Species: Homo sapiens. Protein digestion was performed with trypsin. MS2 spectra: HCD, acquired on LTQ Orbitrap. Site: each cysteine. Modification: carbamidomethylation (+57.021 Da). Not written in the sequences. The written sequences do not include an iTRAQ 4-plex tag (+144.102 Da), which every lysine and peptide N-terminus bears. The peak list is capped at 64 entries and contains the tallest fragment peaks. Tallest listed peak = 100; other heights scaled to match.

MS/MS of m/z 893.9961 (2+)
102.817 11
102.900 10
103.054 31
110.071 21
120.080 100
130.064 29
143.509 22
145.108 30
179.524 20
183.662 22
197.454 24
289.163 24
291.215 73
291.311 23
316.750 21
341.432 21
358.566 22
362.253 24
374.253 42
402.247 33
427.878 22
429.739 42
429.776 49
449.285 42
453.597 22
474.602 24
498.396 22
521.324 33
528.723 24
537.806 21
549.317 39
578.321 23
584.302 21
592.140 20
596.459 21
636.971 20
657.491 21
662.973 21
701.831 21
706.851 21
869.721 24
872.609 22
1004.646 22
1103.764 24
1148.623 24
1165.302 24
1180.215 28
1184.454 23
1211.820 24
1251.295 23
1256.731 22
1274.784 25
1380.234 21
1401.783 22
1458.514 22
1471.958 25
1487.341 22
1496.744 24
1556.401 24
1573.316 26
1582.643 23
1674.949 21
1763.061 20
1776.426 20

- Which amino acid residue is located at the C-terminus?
  K = lysine.

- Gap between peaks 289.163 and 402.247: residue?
  That is a gap of 113.084, so it matches leucine or isoleucine (L/I) (residue mass 113.084).

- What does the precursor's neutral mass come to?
  Computed: 1785.978 Da. Method: (m/z − 1.00728) × 2.

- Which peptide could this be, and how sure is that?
  GSIFVVFDSIESAK
Confidence: 0.99

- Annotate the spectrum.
  y1 (291.215), y2 (362.253), y3 (449.285), y4 (578.321), b2 (289.163), b3 (402.247), b4 (549.317), a3 (374.253), a4 (521.324), Imm-F (120.080), intact tag (145.108)

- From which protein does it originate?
  Lupus La protein (SSB, P05455), residues 152 to 165.

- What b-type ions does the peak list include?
  b2, b3 and b4.

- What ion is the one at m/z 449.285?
  The peak at m/z 449.285 is the ion y3, which here means the last 3 residues (SAK), charge 1+.